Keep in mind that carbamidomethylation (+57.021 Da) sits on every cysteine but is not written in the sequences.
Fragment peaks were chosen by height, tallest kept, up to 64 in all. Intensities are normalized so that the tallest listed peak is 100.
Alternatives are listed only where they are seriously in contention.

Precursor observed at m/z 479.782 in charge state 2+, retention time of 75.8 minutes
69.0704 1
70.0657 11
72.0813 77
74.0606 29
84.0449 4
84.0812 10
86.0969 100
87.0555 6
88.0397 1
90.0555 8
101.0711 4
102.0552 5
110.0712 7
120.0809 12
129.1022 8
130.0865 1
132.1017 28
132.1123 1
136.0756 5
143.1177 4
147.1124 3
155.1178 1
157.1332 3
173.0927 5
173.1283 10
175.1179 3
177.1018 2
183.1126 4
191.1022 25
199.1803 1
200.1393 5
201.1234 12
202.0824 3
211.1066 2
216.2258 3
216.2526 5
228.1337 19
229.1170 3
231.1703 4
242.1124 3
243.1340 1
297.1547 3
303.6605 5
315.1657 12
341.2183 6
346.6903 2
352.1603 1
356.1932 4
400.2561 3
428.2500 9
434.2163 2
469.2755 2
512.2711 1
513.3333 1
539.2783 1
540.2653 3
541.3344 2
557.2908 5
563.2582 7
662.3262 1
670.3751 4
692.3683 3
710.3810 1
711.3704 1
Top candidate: KEGDILVGK (moderate)
Annotated peaks: Imm-L/I = 86.0969, Imm-V = 72.0813, b3 = 315.1657, Imm-K-NH3 = 84.0812, y1-H2O = 129.1022, Imm-E = 102.0552, Imm-E-H2O = 84.0449, b3-H2O = 297.1547, y1 = 147.1124, Imm-D = 88.0397, y1-NH3 = 130.0865

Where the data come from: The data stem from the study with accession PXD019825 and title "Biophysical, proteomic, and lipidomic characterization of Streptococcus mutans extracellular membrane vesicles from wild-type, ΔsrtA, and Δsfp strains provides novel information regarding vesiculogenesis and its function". Source species: Streptococcus mutans serotype C. Conditions of this sample: material: cytoplasmic membrane; medium: Terleckyj defined medium; genotype: wild type. Protein cleavage by trypsin. These spectra were measured on Q Exactive HF.